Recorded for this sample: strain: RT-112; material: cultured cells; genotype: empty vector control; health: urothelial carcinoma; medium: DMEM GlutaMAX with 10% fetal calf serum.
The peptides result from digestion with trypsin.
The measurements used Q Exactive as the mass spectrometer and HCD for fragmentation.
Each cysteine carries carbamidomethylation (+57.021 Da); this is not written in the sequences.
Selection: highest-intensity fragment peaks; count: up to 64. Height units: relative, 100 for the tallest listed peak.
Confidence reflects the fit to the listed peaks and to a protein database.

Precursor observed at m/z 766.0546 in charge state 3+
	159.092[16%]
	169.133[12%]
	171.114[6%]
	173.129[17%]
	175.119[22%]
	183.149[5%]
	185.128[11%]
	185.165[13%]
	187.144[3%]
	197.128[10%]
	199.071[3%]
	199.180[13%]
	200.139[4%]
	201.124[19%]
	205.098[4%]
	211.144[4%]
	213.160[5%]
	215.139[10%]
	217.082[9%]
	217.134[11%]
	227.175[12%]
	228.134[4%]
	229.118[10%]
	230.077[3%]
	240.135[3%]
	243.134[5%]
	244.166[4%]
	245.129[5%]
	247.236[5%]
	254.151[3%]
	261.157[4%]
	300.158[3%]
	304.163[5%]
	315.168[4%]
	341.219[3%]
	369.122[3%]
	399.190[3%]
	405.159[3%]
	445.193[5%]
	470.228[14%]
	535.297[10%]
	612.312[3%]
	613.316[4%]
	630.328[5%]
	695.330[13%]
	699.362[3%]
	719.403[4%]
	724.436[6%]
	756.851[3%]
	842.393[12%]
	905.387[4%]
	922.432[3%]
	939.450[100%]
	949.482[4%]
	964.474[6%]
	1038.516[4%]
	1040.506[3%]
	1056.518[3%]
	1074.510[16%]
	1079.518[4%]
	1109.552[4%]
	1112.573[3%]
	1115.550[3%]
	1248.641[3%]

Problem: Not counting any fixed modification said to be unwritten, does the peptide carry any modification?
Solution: None.

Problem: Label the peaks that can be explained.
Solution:
m/z 159.092: W immonium
m/z 169.133: internal VP-CO
m/z 171.114: internal AV
m/z 173.129: internal LS-CO
m/z 175.119: y1+
m/z 185.128: internal LA
m/z 187.144: internal TL-CO
m/z 197.128: internal VP
m/z 199.071: internal SE-H2O
m/z 201.124: internal LS
m/z 215.139: internal TL
m/z 217.082: internal SE
m/z 217.134: internal PF-CO
m/z 229.118: internal LD
m/z 243.134: internal EL
m/z 245.129: internal PF
m/z 300.158: internal DLA
m/z 405.159: internal PFC
m/z 445.193: internal SELD
m/z 470.228: y7++
m/z 535.297: y4+
m/z 612.312: b5-H2O+
m/z 630.328: b5+
m/z 695.330: y5+
m/z 842.393: y6+
m/z 922.432: y7-NH3+
m/z 939.450: y7+
m/z 1038.516: y8+
m/z 1074.510: b9+
m/z 1109.552: y9+

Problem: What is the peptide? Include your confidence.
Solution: WTQTLSELDLAVPFCVNFR
Match confidence: 99%
Competing matches: none in contention

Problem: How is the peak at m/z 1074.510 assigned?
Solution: Peak m/z 1074.510 -> b9+: the first 9 residues (WTQTLSELD), charge 1+.

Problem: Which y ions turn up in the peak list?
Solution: y1, y4, y5, y6, y7, y8 and y9.